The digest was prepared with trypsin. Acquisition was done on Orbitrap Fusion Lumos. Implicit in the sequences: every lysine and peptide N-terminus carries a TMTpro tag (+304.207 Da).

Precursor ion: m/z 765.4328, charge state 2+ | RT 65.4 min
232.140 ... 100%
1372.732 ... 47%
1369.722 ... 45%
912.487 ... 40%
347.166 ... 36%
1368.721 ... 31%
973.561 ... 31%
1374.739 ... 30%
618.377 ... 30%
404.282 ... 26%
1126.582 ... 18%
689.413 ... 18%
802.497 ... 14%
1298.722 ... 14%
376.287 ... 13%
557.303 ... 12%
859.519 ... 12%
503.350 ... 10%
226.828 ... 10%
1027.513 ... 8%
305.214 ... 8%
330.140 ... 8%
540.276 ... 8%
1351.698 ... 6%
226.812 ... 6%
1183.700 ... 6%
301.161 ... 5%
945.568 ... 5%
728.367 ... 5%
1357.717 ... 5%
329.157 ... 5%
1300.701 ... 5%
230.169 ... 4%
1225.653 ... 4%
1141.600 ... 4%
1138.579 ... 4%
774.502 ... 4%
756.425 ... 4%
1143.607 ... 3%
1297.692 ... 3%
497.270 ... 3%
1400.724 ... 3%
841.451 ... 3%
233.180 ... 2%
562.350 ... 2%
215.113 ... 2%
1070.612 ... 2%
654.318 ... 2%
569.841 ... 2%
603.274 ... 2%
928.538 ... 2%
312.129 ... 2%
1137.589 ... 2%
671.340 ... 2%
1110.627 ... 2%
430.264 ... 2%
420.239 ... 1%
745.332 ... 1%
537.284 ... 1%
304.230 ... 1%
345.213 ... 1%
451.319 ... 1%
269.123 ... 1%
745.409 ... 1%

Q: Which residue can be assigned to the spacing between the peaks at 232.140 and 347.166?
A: The gap comes to 115.026. The residue that fits is aspartate (D), residue mass 115.027.

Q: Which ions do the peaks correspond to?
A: y(2)+ +GR (232.140), y(3)+ +D (347.166), y(5)+ +PI (557.303), y(6)+ +N (671.340), y(7)+ +G (728.367), y(8)+ +L (841.451), y(9)+ +A (912.487), y(10)+ +D (1027.513), y(11)+ +V (1126.582), b(1)+ +V (404.282), b(2)+ +V (503.350), b(3)+ +D (618.377), b(4)+ +A (689.413), b(5)+ +L (802.497), b(6)+ +G (859.519), b(7)+ +N (973.561), b(8)+ +P (1070.612), b(9)+ +I (1183.700), b(10)+ +D (1298.722), y(2)-NH3+ (215.113), y(3)-H2O+ (329.157), y(3)-NH3+ (330.140), y(5)-NH3+ (540.276), y(6)-NH3+ (654.318), a(1)+ (376.287), a(5)+ (774.502), a(7)+ (945.568), parent-H2O++ (756.425), internal GNP (269.123), intact tag (305.214)

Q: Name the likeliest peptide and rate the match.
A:
- VVDALGNPIDGR (prob. 0.99)

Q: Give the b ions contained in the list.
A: b1, b2, b3, b4, b5, b6, b7, b8, b9 and b10.

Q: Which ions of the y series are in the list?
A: y2, y3, y5, y6, y7, y8, y9, y10 and y11.

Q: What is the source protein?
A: ATP synthase subunit alpha (atpA, Q6MGM5), residues 109 to 120.